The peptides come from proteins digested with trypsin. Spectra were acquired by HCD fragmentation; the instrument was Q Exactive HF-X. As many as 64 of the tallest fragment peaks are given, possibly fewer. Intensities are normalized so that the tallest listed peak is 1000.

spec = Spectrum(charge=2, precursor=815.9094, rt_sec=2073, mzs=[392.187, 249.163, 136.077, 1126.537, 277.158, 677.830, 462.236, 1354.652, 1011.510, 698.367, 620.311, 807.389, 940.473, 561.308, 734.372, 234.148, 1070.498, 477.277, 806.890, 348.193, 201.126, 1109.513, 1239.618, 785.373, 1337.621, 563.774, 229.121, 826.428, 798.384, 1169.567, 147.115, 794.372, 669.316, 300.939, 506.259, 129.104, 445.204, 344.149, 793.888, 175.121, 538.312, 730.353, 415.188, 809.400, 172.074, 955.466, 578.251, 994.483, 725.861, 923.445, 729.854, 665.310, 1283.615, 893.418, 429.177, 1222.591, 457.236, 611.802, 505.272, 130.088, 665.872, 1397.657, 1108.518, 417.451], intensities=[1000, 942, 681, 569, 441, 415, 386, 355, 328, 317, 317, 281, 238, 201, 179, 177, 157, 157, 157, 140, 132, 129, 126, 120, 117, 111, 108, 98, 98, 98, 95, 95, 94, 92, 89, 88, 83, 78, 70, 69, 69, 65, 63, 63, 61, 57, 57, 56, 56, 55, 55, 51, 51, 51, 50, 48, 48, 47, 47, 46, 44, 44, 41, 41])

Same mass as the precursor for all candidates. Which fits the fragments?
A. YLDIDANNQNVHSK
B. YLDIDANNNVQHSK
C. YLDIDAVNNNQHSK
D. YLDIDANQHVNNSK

Option D, YLDIDANQHVNNSK. Matched fragment ions of the b and y series: 17 for A, 17 for B, 16 for C and 24 for D.

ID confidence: firm
Assignments: 129.104 y1-H2O, 130.088 y1-NH3, 136.077 imm. Y, 147.115 y1, 201.126 int(LD-CO), 229.121 int(LD), 234.148 y2, 249.163 a2, 277.158 b2, 344.149 int(DID), 348.193 y3, 392.187 b3, 415.188 int(DIDA), 429.177 int(DANQ), 457.236 int(LDID), 462.236 y4, 477.277 a4, 505.272 b4, 506.259 y9++, 561.308 y5, 563.774 y10++, 611.802 y11-NH3++, 620.311 y11++, 669.316 y12-NH3++, 677.830 y12++, 698.367 y6, 725.861 y13-NH3++, 734.372 y13++, 807.389 parent-NH3++, 809.400 y7-NH3, 826.428 y7, 923.445 y8-NH3, 940.473 y8, 994.483 y9-NH3, 1011.510 y9, 1070.498 b9, 1108.518 y10-H2O, 1109.513 y10-NH3, 1126.537 y10, 1169.567 b10, 1222.591 y11-NH3, 1239.618 y11, 1283.615 b11, 1337.621 y12-NH3, 1354.652 y12, 1397.657 b12